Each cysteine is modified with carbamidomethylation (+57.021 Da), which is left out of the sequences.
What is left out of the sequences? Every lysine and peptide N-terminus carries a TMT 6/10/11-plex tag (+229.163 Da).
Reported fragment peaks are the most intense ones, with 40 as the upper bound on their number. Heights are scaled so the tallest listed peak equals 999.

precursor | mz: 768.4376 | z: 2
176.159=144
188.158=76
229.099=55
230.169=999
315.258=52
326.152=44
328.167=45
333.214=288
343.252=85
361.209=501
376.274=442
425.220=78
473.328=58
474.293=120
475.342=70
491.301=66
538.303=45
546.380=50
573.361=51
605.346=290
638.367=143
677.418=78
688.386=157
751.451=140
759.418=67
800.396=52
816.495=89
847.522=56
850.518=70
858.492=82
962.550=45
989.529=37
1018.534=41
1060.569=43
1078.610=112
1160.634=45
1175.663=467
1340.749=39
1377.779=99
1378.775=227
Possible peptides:
1) MPPMVLFDK: 99%
Formula: C66[13C]8H120N12[15N]2O16S2
Calculated mass: 1534.8657 Da
Precursor mass error: -3.3 ppm
Share of listed intensity explained: 61%
Cleavages seen: 7 of 8
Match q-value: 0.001
From protein: C2 domain-containing protein (NEMVEDRAFT_v1g86315, A7RLZ1)
Residues: 313-321
Measured neutral mass: 1534.861 Da
Order not fixed by the main ion series: P3-M4
Peak assignments: y1+ 376.274, y2+ 491.301, y3+ 638.367, y4+ 751.451, y5+ 850.518, y7+ 1078.610, y8+ 1175.663, b1+ 361.209, a1+ 333.214, int. PPM 326.152, int. PMV 328.167, int. PPMV 425.220, int. PPMVL 538.303, whole tag 230.169

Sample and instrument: In terms of species, the sample is from Nematostella vectensis. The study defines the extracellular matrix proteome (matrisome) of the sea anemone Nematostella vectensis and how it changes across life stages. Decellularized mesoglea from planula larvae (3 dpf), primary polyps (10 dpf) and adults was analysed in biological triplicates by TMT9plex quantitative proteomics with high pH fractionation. Experimental condition: material: decellularized mesoglea (extracellular matrix). Digestion enzyme: trypsin. Tandem mass spectra were obtained on Q Exactive.